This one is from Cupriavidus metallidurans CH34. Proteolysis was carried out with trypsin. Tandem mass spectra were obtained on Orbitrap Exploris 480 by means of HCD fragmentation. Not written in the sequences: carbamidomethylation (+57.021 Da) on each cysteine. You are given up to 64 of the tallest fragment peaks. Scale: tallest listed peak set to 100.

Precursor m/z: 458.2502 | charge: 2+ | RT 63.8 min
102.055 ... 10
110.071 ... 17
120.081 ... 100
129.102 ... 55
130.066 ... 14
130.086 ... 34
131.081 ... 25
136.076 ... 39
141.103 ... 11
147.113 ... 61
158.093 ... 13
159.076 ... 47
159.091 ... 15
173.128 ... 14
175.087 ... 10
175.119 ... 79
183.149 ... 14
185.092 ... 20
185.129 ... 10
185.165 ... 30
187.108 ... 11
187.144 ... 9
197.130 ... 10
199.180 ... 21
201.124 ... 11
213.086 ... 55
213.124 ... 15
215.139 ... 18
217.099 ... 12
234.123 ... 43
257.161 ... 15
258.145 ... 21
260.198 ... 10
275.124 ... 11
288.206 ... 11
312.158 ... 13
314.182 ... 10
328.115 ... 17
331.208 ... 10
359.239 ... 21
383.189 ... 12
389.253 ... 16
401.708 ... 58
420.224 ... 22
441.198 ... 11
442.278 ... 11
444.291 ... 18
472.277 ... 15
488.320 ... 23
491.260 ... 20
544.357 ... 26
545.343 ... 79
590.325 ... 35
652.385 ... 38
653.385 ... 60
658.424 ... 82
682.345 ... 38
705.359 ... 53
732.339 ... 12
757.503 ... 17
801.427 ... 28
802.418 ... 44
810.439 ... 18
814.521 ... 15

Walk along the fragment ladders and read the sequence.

Precursor record: m/z 458.2502 | charge 2+ | neutral mass 914.486 Da.

y series from the C-terminal end, starting value H2O + H+ (19.018):
y1 147.113: +128.095 = K
y3 420.224: +273.111 = maybe C(+57.02) + L/I, or S + W; order not shown
y4 491.260: +71.036 = A
y5 590.325: +99.065 = V
y6 705.359: +115.034 = D
y7 802.418: +97.059 = P
The last y ion falls 113.08 short of MH+, which corresponds to L/I

Combined: LPDVA{273.111}K. These steps give only the mass of each gap. Read L as L or I.

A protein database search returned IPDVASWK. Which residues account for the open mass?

- SW: calculated 273.111, observed 273.111
The peptide's calculated mass is 914.486 Da.

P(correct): 99%
Identified fragments:
mz,ion
129.102,y1-H2O
130.086,y1-NH3
147.113,y1
159.091,immonium W
183.149,a2
258.145,VAS internal
383.189,PDVA internal
401.708,y7^2
420.224,y3
491.260,y4
590.325,y5
705.359,y6
802.418,y7